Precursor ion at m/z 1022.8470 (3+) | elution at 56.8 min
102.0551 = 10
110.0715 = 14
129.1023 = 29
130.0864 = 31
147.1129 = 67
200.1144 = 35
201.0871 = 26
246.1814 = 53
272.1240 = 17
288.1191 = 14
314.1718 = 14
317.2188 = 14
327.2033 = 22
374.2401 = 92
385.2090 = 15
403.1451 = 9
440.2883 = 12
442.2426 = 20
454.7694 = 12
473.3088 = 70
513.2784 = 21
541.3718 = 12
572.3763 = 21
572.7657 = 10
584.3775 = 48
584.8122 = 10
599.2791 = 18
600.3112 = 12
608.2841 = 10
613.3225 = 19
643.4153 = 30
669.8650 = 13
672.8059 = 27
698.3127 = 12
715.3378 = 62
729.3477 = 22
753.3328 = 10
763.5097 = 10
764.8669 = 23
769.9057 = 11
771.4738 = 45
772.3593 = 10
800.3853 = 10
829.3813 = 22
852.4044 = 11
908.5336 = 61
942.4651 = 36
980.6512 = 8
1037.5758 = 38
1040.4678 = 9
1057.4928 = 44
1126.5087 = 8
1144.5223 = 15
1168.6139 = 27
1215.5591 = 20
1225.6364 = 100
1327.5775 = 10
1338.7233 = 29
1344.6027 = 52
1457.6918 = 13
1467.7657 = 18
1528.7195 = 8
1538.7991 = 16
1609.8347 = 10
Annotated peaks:
y(1) +K	147.1129
y(2) +V	246.1814
y(3) +A	317.2188
y(4) +G	374.2401
y(5) +V	473.3088
y(6) +V	572.3763
y(7) +A	643.4153
y(8) +Q	771.4738
y(9) +H	908.5336
y(9)^2	454.7694
y(10) +E	1037.5758
y(11) +M	1168.6139
y(11)^2	584.8122
y(12) +G	1225.6364
y(12)^2	613.3225
y(13) +L	1338.7233
y(13)^2	669.8650
y(14) +E	1467.7657
y(15) +A	1538.7991
y(15)^2	769.9057
y(16) +A	1609.8347
b(1) +[+43.0058]-R	200.1144
b(3) +LE	442.2426
b(4) +A	513.2784
b(5) +S	600.3112
b(6) +D	715.3378
b(7) +G	772.3593
b(8) +G	829.3813
b(9) +L	942.4651
b(10) +D	1057.4928
b(11) +S	1144.5223
b(11)^2	572.7657
b(12) +A	1215.5591
b(12)^2	608.2841
b(13) +E	1344.6027
b(13)^2	672.8059
b(14) +L	1457.6918
b(14)^2	729.3477
b(15) +A	1528.7195
b(15)^2	764.8669
b(16)^2 +A	800.3853
y(1)-H2O	129.1023
y(1)-NH3	130.0864
b(6)-NH3	698.3127
b(10)-NH3	1040.4678
b(11)-H2O	1126.5087
b(12)-H2O^2	599.2791
b(13)-NH3	1327.5775
internal EA	201.0871
internal AAE	272.1240
internal EAS	288.1191
internal LEA	314.1718
internal AVVG	327.2033
internal AELA	385.2090
internal EASD	403.1451
E immonium	102.0551
H immonium	110.0715
Top candidate: [+43.0058]-RLEASDGGLDSAELAAELGMEHQAVVGAVK (0.99)
PTMs: carbamylation on the N-terminus
Formula: C128H212N38O47S
Calculated monoisotopic mass: 3065.5088 Da
Matched intensity: 93%
From protein: Phenylalanine--tRNA ligase alpha subunit (FARSA, Q9Y285)
Species: Homo sapiens
Order taken from the database: L2-E3

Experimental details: The sample was sourced from Homo sapiens. Experimental condition: clinical group: histologically normal; time: adult; material: CD4+ T cells; extract: basic reversed-phase peptide fractionation; method: basic reversed-phase fractionation, LTQ Orbitrap Velos; fraction: 03. enzyme=trypsin. The spectra were recorded with HCD fragmentation.